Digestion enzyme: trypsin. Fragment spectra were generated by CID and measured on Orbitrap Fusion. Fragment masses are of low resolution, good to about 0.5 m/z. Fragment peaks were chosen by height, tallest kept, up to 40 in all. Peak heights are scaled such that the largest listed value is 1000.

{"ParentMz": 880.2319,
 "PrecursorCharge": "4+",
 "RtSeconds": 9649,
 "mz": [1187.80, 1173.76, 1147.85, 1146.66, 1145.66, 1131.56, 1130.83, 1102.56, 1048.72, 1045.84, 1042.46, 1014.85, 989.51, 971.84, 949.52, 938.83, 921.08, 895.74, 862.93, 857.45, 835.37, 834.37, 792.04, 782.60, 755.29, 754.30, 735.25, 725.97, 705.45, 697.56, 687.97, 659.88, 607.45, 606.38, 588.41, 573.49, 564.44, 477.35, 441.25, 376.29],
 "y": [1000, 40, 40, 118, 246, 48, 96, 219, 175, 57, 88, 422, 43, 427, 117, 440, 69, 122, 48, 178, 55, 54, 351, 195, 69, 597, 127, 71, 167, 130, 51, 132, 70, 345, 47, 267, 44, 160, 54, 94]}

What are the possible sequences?
(tmt)-IIEPFSC(cam)VEIDHVAHLIGLPVDEVETK(tmt)
Confidence in the match: confident

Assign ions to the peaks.
y1+: 376.29
y2+: 477.35
y8++: 573.49
y3-H2O+: 588.41
y3+: 606.38
y3+ isotope: 607.45
b15+++: 659.88
b16+++: 697.56
y4+: 705.45
b17+++: 735.25
b18+++: 754.30
b19+++: 792.04
y5+: 834.37
b12++: 835.37
b21+++: 857.45
b22+++: 895.74
b23+++: 938.83
y6+: 949.52
b24+++: 971.84
b15++: 989.51
b25+++: 1014.85
b16++: 1045.84
y7+: 1048.72
b17++: 1102.56
b18++: 1130.83
y8+: 1145.66
y8+ isotope: 1146.66

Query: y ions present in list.
y1, y2, y3, y4, y5, y6, y7 and y8.

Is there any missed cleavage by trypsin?
There are none.

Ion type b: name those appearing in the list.
b12, b15, b16, b17, b18, b19, b21, b22, b23, b24 and b25.